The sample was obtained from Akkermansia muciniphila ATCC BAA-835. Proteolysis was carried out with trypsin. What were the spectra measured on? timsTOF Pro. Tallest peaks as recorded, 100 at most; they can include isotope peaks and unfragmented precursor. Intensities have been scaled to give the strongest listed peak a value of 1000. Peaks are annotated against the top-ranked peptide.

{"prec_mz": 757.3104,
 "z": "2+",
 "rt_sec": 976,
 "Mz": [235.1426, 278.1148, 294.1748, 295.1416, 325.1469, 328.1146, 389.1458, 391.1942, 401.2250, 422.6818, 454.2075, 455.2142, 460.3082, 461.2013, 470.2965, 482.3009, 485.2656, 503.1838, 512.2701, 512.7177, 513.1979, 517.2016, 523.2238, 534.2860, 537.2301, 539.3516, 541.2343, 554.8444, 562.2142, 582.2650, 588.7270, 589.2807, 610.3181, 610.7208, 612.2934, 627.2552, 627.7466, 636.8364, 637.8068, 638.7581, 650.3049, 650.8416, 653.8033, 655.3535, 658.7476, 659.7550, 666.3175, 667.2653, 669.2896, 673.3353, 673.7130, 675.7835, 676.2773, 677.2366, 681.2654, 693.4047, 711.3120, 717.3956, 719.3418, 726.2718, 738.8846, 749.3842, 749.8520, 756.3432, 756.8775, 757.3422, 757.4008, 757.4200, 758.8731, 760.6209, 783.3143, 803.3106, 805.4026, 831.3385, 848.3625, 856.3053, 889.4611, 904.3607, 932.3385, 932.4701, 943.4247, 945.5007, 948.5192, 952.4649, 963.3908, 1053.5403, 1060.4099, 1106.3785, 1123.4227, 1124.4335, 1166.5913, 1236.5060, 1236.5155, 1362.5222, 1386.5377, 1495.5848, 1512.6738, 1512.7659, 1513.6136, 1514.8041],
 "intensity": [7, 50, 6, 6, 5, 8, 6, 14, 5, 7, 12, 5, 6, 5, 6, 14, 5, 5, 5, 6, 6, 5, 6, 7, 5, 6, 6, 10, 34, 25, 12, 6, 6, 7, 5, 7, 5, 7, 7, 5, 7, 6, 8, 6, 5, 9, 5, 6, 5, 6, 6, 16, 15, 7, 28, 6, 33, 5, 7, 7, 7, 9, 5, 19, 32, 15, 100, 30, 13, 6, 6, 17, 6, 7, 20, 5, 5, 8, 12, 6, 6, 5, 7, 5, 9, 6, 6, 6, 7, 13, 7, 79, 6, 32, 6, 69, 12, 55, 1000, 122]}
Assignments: 294.1748 y2 +FK; 454.2075 y3 +C[+57.0215]; 582.2650 y4 +Q; 711.3120 y5 +E; 848.3625 y6 +H; 963.3908 y7 +D; 1123.4227 y8 +C[+57.0215]; 562.2142 y8++; 1236.5060 y9 +I; 675.7835 y10++ +N; 278.1148 b2 +YN; 391.1942 b3 +I; 803.3106 b6 +C[+57.0215]DH; 932.3385 b7 +E; 1060.4099 b8 +Q; 610.7208 b9++ +C[+57.0215]; 831.3385 y6-NH3; 1106.3785 y8-NH3; 667.2653 y10-NH3++; 904.3607 a7; 1513.6136 precursor; 455.2142 y3 M+1
Putative IDs:
  YNIC[+57.0215]DHEQC[+57.0215]FK, probability 99%
Modified residues: carbamidomethylation on C4 and carbamidomethylation on C9 | Calculated mass: 1512.6126 Da | Mass error: -4.2 ppm | Bonds covered: 9 of 10 | Protein: Saccharopine dehydrogenase (Amuc_0148, B2ULU8) | Protein positions: 327-337 | Neutral mass: 1512.606 Da | Termini: one end was not made by the enzyme